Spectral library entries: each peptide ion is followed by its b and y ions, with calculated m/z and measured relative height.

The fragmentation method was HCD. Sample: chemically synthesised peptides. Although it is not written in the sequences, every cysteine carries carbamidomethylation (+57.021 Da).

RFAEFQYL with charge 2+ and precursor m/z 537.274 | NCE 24
132.102 18 y1+
295.165 49 y2+
326.166 5 b5++
375.214 2 b3+
390.195 17 b6++
423.224 2 y3+
471.727 13 b7++
504.257 18 b4+
651.325 17 b5+
779.383 100 b6+
942.447 25 b7+

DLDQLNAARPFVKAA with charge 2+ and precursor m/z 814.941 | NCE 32
161.092 9 y2+
229.118 100 b2+
289.187 79 y3+
344.145 64 b3+
388.255 11 y4+
472.204 67 b4+
499.257 6 b9++
522.801 2 y10++
535.324 2 y5+
547.783 2 b10++
579.343 4 y11++
585.288 25 b5+
621.317 3 b11++
632.377 20 y6+
643.372 15 y12++
670.852 3 b12++
700.886 14 y13++
734.899 1 b13++
757.428 8 y14++
770.418 53 b14++
788.478 19 y7+
859.515 32 y8+
930.552 34 y9+
997.506 37 b9+
1044.595 89 y10+
1094.559 1 b10+
1157.679 42 y11+
1241.627 17 b11+
1285.738 10 y12+
1340.696 42 b12+
1400.765 11 y13+
1468.791 4 b13+

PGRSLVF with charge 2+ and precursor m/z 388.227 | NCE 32
166.086 58 y1+
199.611 4 b4++
256.153 24 b5++
265.155 7 y2+
311.183 6 b3+
398.215 20 b4+
511.299 100 b5+
610.367 29 b6+
678.393 16 y6+

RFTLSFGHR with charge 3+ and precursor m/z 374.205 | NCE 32
156.593 9 y2++
175.119 51 y1+
185.103 7 y3++
258.638 10 y4++
302.154 3 y5++
304.177 24 b2+
312.178 16 y2+
369.199 100 y3+
405.224 82 b3+
516.268 50 y4+
518.309 37 b4+
603.300 48 y5+
605.341 27 b5+
716.384 2 y6+

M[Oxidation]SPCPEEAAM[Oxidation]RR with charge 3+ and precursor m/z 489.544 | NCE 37
175.119 34 y1+
235.075 21 b2+
310.668 7 y5++
331.220 3 y2+
375.190 9 y6++
439.711 6 y7++
488.237 100 y8++
568.253 36 y9++
616.779 43 y10++
620.330 4 y5+
660.295 7 y11++
975.468 4 y8+

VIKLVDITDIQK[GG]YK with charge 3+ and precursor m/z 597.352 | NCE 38
147.113 25 y1+
213.160 26 b2+
310.176 41 y2+
334.721 8 b6++
340.690 2 y4++
341.255 28 b3+
397.232 5 y5++
454.339 51 b4+
552.314 100 y3+
553.407 25 b5+
668.434 78 b6+
680.373 63 y4+
781.518 19 b7+
789.448 5 y12++
793.457 48 y5+
882.566 5 b8+
908.484 56 y6+
997.593 19 b9+
1009.531 32 y7+
1122.615 5 y8+
1237.642 7 y9+
1336.711 7 y10+
1449.795 4 y11+

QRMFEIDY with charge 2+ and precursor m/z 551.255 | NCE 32
182.081 50 y1+
285.167 5 b2+
297.108 36 y2+
346.663 4 b5++
416.207 4 b3+
460.718 1 b7++
563.276 12 b4+
692.318 100 b5+
805.403 29 b6+
920.429 56 b7+

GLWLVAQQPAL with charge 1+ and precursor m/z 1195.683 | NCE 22
300.192 4 y3+
357.192 3 b3+
428.250 9 y4+
470.276 10 b4+
556.309 7 y5+
569.345 22 b5+
627.346 10 y6+
640.382 18 b6+
726.414 6 y7+
768.440 25 b7+
839.499 2 y8+
896.499 100 b8+
993.552 4 b9+
1025.578 2 y9+
1064.589 7 b10+

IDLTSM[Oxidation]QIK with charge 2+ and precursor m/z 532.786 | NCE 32
147.113 12 y1+
229.118 81 b2+
260.197 5 y2+
311.665 1 y5++
342.202 7 b3+
362.189 4 y6++
388.255 7 y3+
418.731 7 y7++
443.250 3 b4+
535.291 11 y4+
622.323 67 y5+
723.371 100 y6+
805.376 4 b7+
836.455 80 y7+
951.482 88 y8+

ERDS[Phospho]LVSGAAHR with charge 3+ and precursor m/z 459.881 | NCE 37
156.593 4 y2++
175.119 50 y1+
192.111 5 y3++
227.630 6 y4++
256.140 7 y5++
286.151 5 b2+
299.656 9 y6++
312.178 15 y2+
383.215 25 y3+
401.178 8 b3+
434.184 2 b7++
454.252 22 y4+
511.274 47 y5+
568.176 4 b4+
598.306 100 y6+
697.374 5 y7+
780.329 2 b6+

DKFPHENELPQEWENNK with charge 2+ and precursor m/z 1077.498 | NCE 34
147.113 15 y1+
244.129 38 b2+
261.156 31 y2+
375.199 50 y3+
391.198 21 b3+
504.241 30 y4+
625.309 11 b5+
690.321 40 y5+
732.841 8 b12++
754.352 16 b6+
819.363 24 y6+
833.876 31 y13++
868.395 8 b7+
882.403 48 y14++
947.422 11 y7+
955.937 8 y15++
997.437 17 b8+
1044.474 100 y8+
1110.521 44 b9+
1157.559 12 y9+
1464.675 8 b12+

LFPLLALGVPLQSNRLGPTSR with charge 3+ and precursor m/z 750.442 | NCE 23
261.160 13 b2+
358.213 5 b3+
471.297 5 b4+
584.381 8 b5+
655.418 10 b6+
663.368 25 y12++
712.902 15 y13++
741.413 100 y14++
768.502 10 b7+
797.955 38 y15++
825.523 2 b8+
833.473 56 y16++
890.015 34 y17++
946.557 8 y18++
995.084 48 y19++

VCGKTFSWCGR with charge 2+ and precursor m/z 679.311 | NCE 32
175.119 18 y1+
232.140 5 y2+
260.106 31 b2+
317.128 6 b3+
392.171 12 y3+
445.223 4 b4+
521.250 10 y8++
546.270 5 b5+
549.761 18 y9++
578.250 12 y4+
629.776 72 y10++
665.282 35 y5+
693.339 4 b6+
812.351 51 y6+
913.398 100 y7+
1041.493 12 y8+
1098.515 72 y9+
1258.546 6 y10+